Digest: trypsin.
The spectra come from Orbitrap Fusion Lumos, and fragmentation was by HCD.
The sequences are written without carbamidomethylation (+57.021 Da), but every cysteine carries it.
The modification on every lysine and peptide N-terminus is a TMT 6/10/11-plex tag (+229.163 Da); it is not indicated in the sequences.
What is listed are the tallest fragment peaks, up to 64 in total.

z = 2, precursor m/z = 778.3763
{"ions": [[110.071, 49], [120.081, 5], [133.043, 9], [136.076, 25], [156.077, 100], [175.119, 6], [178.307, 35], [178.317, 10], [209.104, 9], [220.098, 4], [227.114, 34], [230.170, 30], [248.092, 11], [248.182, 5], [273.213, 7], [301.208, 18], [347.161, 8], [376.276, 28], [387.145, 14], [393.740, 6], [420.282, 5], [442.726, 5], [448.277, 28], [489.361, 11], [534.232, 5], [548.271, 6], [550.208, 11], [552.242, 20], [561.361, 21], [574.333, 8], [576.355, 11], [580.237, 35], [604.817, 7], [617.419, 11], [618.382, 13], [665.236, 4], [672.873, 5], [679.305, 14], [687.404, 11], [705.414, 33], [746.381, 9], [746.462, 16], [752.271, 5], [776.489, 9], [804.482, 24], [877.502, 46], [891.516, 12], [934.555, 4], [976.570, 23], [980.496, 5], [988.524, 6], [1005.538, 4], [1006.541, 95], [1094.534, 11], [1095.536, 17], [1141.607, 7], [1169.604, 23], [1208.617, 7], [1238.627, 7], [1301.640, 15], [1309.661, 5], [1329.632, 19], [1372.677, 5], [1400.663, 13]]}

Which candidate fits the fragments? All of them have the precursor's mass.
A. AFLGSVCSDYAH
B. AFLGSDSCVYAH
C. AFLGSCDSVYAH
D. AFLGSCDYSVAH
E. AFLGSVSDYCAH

The peptide is AFLGSVSDYCAH (E).

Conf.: 0.99
Assigned peaks:
  110.071 immonium H
  120.081 immonium F
  133.043 immonium C(cam)
  136.076 immonium Y
  156.077 y1
  209.104 y2-H2O
  227.114 y2
  230.170 tag ion
  273.213 a1
  301.208 b1
  387.145 y3
  420.282 a2
  448.277 b2
  550.208 y4
  561.361 b3
  618.382 b4
  665.236 y5
  687.404 b5-H2O
  705.414 b5
  752.271 y6
  776.489 a6
  804.482 b6
  891.516 b7
  988.524 b8-H2O
  1006.541 b8
  1141.607 a9
  1169.604 b9
  1301.640 a10
  1329.632 b10
  1372.677 a11
  1400.663 b11